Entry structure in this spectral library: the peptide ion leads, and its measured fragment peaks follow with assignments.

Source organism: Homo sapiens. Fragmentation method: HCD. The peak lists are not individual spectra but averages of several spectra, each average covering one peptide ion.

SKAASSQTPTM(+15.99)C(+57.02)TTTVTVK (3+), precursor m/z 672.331
147.112, 223 <y1> / 171.111, 205 / 198.087, 219 / 201.438, 167 / 216.134, 744 <b2> /
230.113, 249 <int. QT> / 244.063, 184 / 287.170, 206 <b3> / 310.856, 154 / 347.224, 179 <y3> /
358.207, 150 <b4> / 363.174, 155 / 618.806, 221 <y11-H2O 2+> / 627.805, 850 <y11 2+> / 648.391, 277 <y6> /
660.327, 271 <b7> / 735.179, 359 / 749.442, 242 <y7> / 761.376, 632 <b8> / 887.463, 224 /
909.463, 999 <y8> / 999.902, 164 / 1016.505, 225 / 1056.498, 277 <y9> / 1127.531, 621 /
1157.547, 180 <y10> / 1236.578, 194 <y11-H2O> / 1254.595, 325 <y11> / 2060.054, 214
Posterior probability: 0.99

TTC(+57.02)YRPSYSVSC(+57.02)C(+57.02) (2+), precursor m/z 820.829
105.066, 158 / 112.087, 15 <imm. R-NH3> / 116.017, 57 / 129.102, 18 / 130.086, 89 /
131.082, 13 / 133.043, 490 <imm. C(cam)> / 136.076, 59 <imm. Y> / 139.050, 33 / 157.097, 66 /
159.113, 32 <int. SV-CO> / 161.038, 18 <y1-H2O> / 162.022, 120 / 167.082, 12 / 175.108, 143 <a2> /
175.119, 51 / 178.065, 52 / 179.049, 999 <y1> / 181.044, 27 / 185.092, 53 <b2-H2O> /
187.108, 39 <int. SV> / 203.103, 125 <b2> / 213.033, 137 / 220.075, 110 <int. SC(+57.02)-CO> / 230.060, 15 <int. SC(+57.02)-H2O> /
231.044, 28 / 244.129, 43 / 248.070, 687 <int. SC(+57.02)> / 250.066, 14 / 254.114, 21 /
256.130, 23 / 258.091, 47 / 266.081, 14 / 276.048, 18 / 277.032, 28 /
296.107, 12 / 304.043, 14 / 305.026, 31 / 317.092, 21 / 321.069, 244 <y2-H2O> /
322.053, 164 / 329.128, 39 / 330.146, 14 <int. PSY-H2O> / 339.079, 988 <y2> / 341.075, 62 /
345.123, 60 <b3-H2O> / 348.156, 13 <int. PSY> / 363.134, 31 <b3> / 391.075, 14 / 408.101, 26 <y3-H2O> /
416.160, 12 / 417.178, 33 / 426.112, 480 <y3> / 428.109, 33 / 435.188, 47 <int. PSYS> /
463.177, 18 / 480.203, 17 <int. C(+57.02)YR> / 516.246, 26 / 525.180, 32 <y4> / 540.733, 15 /
549.738, 71 <b9-H2O 2+> / 558.744, 65 <b9 2+> / 594.281, 13 / 599.273, 25 <b10-H2O 2+> / 608.277, 13 <b10 2+> /
612.213, 28 <y5> / 642.789, 15 <b11-H2O 2+> / 651.796, 15 <b11 2+> / 654.304, 45 <a5> / 682.299, 338 <b5> /
838.388, 16 <a7> / 866.384, 62 <b7> / 896.372, 19 / 914.385, 23 / 959.360, 61 <y8> /
985.453, 16 / 1001.452, 129 <a8> / 1013.449, 39 / 1029.447, 153 <b8> / 1082.472, 34 /
1088.484, 84 <a9> / 1098.467, 98 <b9-H2O> / 1115.465, 73 <y9> / 1116.477, 298 <b9> / 1143.527, 13 /
1169.538, 27 / 1185.534, 24 / 1187.552, 604 <a10> / 1197.536, 15 <b10-H2O> / 1215.547, 424 <b10> /
1258.583, 41 / 1272.567, 17 / 1274.584, 209 <a11> / 1278.526, 68 <y10> / 1284.568, 141 <b11-H2O> /
1302.579, 324 <b11> / 1371.599, 33 / 1434.614, 85 <a12> / 1438.556, 78 <y11> / 1462.609, 61 <b12>
Posterior probability: 0.99

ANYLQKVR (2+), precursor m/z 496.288
101.071, 40 <imm. Q> / 102.055, 13 / 109.102, 116 / 110.072, 102 / 112.087, 34 <imm. R-NH3> /
113.071, 12 / 115.087, 25 / 116.017, 20 / 116.071, 18 / 120.081, 72 /
129.066, 71 / 129.102, 86 / 133.043, 67 / 136.070, 23 / 136.076, 574 <imm. Y> /
141.066, 175 / 143.118, 18 / 147.113, 22 / 152.035, 12 / 158.093, 97 <a2> /
166.061, 21 / 169.061, 235 <b2-NH3> / 175.119, 454 <y1> / 178.053, 88 / 185.128, 13 /
186.088, 727 <b2> / 197.129, 20 / 210.026, 27 / 212.103, 16 / 225.099, 13 /
233.092, 19 / 235.083, 37 / 240.099, 38 / 240.134, 22 / 249.160, 167 <int. YL-CO> /
250.119, 137 <int. NY-CO> / 253.093, 44 / 257.161, 52 <y2-NH3> / 265.028, 129 / 266.026, 22 /
274.188, 205 <y2> / 277.155, 30 <int. YL> / 278.114, 37 <int. NY> / 304.130, 188 / 321.157, 20 <a3> /
322.217, 83 <y5 2+> / 332.125, 52 <b3-NH3> / 349.151, 401 <b3> / 391.198, 24 <int. NYL> / 402.283, 368 <y3> /
403.748, 404 <y6 2+> / 408.741, 49 / 417.213, 103 / 435.238, 20 / 443.746, 48 /
452.256, 84 <y7-NH3 2+> / 458.977, 23 / 459.964, 31 / 460.770, 256 <y7 2+> / 462.235, 35 <b4> /
465.207, 103 / 466.255, 73 / 475.237, 110 / 476.990, 154 / 478.771, 36 /
479.267, 41 / 479.773, 46 / 482.161, 20 / 487.775, 182 <parent-NH3 2+> / 512.330, 46 <y4-H2O> /
513.313, 106 <y4-NH3> / 530.342, 972 <y4> / 544.298, 60 / 596.263, 57 / 625.829, 147 /
626.398, 35 <y5-NH3> / 637.292, 22 / 643.426, 999 <y5> / 653.410, 52 / 681.348, 65 /
695.331, 36 / 782.364, 40 / 789.458, 31 <y6-NH3> / 806.490, 738 <y6> / 816.477, 18 /
920.531, 59 <y7> / 931.502, 116
Posterior probability: 0.99

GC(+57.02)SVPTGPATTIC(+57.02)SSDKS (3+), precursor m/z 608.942
101.070, 88 / 104.396, 67 / 110.071, 141 / 112.087, 78 / 116.016, 127 /
121.396, 68 / 123.341, 66 / 127.871, 72 / 129.102, 281 / 133.042, 293 <imm. C(cam)> /
134.497, 83 / 145.180, 77 / 151.195, 84 / 155.282, 93 / 157.181, 80 /
161.418, 74 / 175.107, 108 / 178.053, 100 / 178.064, 110 / 179.048, 173 /
196.071, 227 / 199.107, 97 / 199.842, 102 / 201.032, 125 / 210.025, 176 /
214.081, 174 / 218.059, 179 <b2> / 221.084, 124 / 226.118, 138 <int. GPA> / 234.145, 99 <y2> /
238.118, 117 / 239.094, 133 / 243.309, 92 / 244.129, 109 / 252.134, 129 /
287.080, 408 <b3-H2O> / 305.090, 144 <b3> / 317.090, 168 / 333.106, 97 / 355.069, 999 /
386.149, 252 <b4-H2O> / 406.209, 114 / 415.036, 114 / 424.219, 162 <int. PTGPA> / 445.154, 124 /
450.128, 190 <int. C(+57.02)SSD> / 455.511, 130 / 505.188, 108 / 507.256, 165 / 523.233, 169 <y5> /
573.248, 137 / 574.766, 162 <y11-H2O 2+> / 583.773, 185 <y11 2+> / 593.917, 196 / 594.254, 327 /
598.752, 164 / 602.914, 425 / 603.581, 269 / 605.966, 117 / 630.234, 130 /
659.284, 183 <b7> / 662.580, 127 / 683.266, 676 <y6> / 693.823, 126 / 711.331, 399 <y14 2+> /
717.814, 160 / 719.319, 143 / 723.677, 172 / 796.348, 299 <y7> / 897.395, 291 <y8> /
905.366, 112 / 998.449, 264 <y9> / 1000.428, 150 / 1223.574, 195 <y12> / 1654.837, 106
Posterior probability: 0.99

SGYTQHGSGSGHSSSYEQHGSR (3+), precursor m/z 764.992
136.076, 710 <imm. Y> / 175.119, 375 <y1> / 195.089, 368 <int. HG> / 308.124, 335 <b3> / 319.172, 350 <y3> /
391.160, 117 <b4-H2O> / 409.172, 238 <b4> / 456.233, 385 <y4> / 482.210, 71 / 483.195, 190 /
564.744, 552 / 569.248, 89 <y10 2+> / 579.245, 93 / 584.292, 347 <y5> / 713.332, 457 <y6> /
759.318, 260 <parent-NH3 3+> / 801.336, 381 / 810.344, 558 <y16 2+> / 869.868, 254 <y17-H2O 2+> / 876.393, 532 <y7> /
878.873, 577 <y17 2+> / 963.426, 547 <y8> / 1001.403, 97 <b11-H2O> / 1019.417, 284 <b11> / 1050.462, 850 <y9> /
1137.491, 999 <y10>
Posterior probability: 0.99

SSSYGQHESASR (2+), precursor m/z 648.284
95.061, 86 / 101.072, 186 <imm. Q> / 102.055, 130 <imm. E> / 110.072, 800 <imm. H> / 112.088, 88 <imm. R-NH3> /
117.066, 62 / 129.066, 245 / 129.103, 53 / 136.076, 821 <imm. Y> / 145.061, 82 /
147.077, 565 <a2> / 157.061, 357 <b2-H2O> / 158.093, 83 <y1-NH3> / 169.061, 90 / 175.072, 596 <b2> /
175.119, 365 <y1> / 186.087, 115 <int. GQ> / 195.088, 106 / 199.071, 81 / 216.097, 66 /
221.099, 50 / 223.108, 295 <int. SY-CO> / 226.082, 233 / 244.093, 702 <b3-H2O> / 249.097, 64 /
251.103, 130 <int. SY> / 262.103, 140 <b3> / 262.151, 117 <y2> / 300.646, 181 / 313.114, 174 /
319.173, 111 / 320.125, 104 / 331.124, 274 / 333.186, 86 <y3> / 343.666, 140 <y6 2+> /
393.186, 172 / 399.182, 80 <y7-NH3 2+> / 406.203, 145 / 407.157, 77 <b4-H2O> / 420.220, 342 <y4> /
436.204, 173 <y8 2+> / 463.226, 826 / 466.198, 101 / 474.721, 291 / 494.190, 71 /
509.228, 89 <y9-NH3 2+> / 517.738, 229 <y9 2+> / 518.237, 302 / 549.265, 362 <y5> / 552.748, 123 /
561.250, 189 / 561.750, 374 / 584.284, 88 / 596.258, 70 <y11-NH3 2+> / 600.285, 775 /
601.280, 62 / 604.769, 102 <y11 2+> / 605.266, 163 / 639.776, 160 <parent-NH3 2+> / 640.268, 78 <parent-NH3 2+ iso1> /
686.321, 527 <y6> / 728.343, 205 / 768.343, 150 / 785.366, 999 / 797.366, 58 /
806.341, 85 / 814.383, 139 <y7> / 871.401, 597 <y8> / 948.429, 335 / 1034.474, 167 <y9> /
1035.468, 311 / 1104.477, 72 <y10-NH3> / 1121.494, 110 / 1122.489, 232
Posterior probability: 0.99